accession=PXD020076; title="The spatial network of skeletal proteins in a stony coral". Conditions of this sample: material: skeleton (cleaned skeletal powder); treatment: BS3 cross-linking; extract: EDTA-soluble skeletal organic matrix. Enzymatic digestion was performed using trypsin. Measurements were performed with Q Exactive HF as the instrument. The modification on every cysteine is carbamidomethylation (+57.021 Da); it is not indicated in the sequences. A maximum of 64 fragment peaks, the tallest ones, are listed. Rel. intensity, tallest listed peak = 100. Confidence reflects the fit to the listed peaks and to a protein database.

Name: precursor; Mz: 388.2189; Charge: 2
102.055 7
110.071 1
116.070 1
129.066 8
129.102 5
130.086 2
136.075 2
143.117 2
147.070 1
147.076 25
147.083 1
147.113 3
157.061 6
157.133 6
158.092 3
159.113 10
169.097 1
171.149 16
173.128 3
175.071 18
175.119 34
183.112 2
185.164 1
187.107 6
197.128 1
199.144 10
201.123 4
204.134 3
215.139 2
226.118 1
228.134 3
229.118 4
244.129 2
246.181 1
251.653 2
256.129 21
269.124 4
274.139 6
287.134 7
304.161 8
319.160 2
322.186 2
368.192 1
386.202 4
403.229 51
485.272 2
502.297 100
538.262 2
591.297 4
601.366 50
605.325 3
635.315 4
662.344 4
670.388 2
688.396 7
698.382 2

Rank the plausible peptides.
SSVVVER
Reliability: 0.99

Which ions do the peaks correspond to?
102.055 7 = imm(E)
110.071 1 = unknown
116.070 1 = unknown
129.066 8 = unknown
129.102 5 = unknown
130.086 2 = unknown
136.075 2 = unknown
143.117 2 = unknown
147.070 1 = unknown
147.076 25 = a2
147.083 1 = unknown
147.113 3 = unknown
157.061 6 = b2-18
157.133 6 = unknown
158.092 3 = y1-17
159.113 10 = int SV-28
169.097 1 = int SV-18
171.149 16 = int VV-28
173.128 3 = unknown
175.071 18 = b2
175.119 34 = y1
183.112 2 = unknown
185.164 1 = unknown
187.107 6 = int SV
197.128 1 = unknown
199.144 10 = int VV
201.123 4 = int VE-28
204.134 3 = unknown
215.139 2 = unknown
226.118 1 = unknown
228.134 3 = unknown
229.118 4 = int VE
244.129 2 = unknown
246.181 1 = unknown
251.653 2 = y4(2+)
256.129 21 = b3-18
269.124 4 = unknown
274.139 6 = b3
287.134 7 = y2-17
304.161 8 = y2
319.160 2 = unknown
322.186 2 = unknown
368.192 1 = unknown
386.202 4 = y3-17
403.229 51 = y3
485.272 2 = y4-17
502.297 100 = y4
538.262 2 = unknown
591.297 4 = unknown
601.366 50 = y5
605.325 3 = unknown
635.315 4 = unknown
662.344 4 = unknown
670.388 2 = y6-18
688.396 7 = y6
698.382 2 = unknown